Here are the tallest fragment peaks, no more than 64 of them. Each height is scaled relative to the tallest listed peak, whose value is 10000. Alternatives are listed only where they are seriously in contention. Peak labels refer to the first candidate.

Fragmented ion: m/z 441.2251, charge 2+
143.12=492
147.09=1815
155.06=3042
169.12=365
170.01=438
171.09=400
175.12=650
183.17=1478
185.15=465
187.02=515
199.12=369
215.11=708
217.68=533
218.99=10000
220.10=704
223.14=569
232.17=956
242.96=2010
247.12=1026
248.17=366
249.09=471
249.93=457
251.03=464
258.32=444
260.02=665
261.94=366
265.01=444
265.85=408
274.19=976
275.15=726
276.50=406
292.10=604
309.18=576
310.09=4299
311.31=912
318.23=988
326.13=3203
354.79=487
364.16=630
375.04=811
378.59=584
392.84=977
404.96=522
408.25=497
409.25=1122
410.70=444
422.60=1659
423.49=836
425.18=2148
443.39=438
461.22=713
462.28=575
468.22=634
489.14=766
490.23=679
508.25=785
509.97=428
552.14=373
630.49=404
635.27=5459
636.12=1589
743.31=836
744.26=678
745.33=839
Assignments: 147.09 is y1, 310.09 is y2, 425.18 is y3, 635.27 is y5, 318.23 is y5^2, 247.12 is b2, 292.10 is y2-H2O, 408.25 is y3-NH3, 326.13 is b3-H2O, 218.99 is a2, 636.12 is y5 isotope
Possible peptides:
1. M(+15.99)VPIDYK - very likely
Elemental formula: C40H64N8O12S
Theoretical neutral mass: 880.4364 Da
Error: -0.9 ppm
Matched intensity: 46%
Bonds covered: 4 of 6
From protein: GTP diphosphokinase (HMPREF0389_00469, D6GSB2)
Location: 431-437
Measured neutral mass: 880.436 Da

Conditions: Species sampled: Filifactor alocis. Sample details: material: cells; medium: fastidious anaerobe agar; time: 3 days; extract: tryptic digest (PreOmics iST). The digesting enzyme was trypsin. Spectra from Orbitrap Fusion, fragmentation method HCD. Fragment tolerance: 0.5 m/z.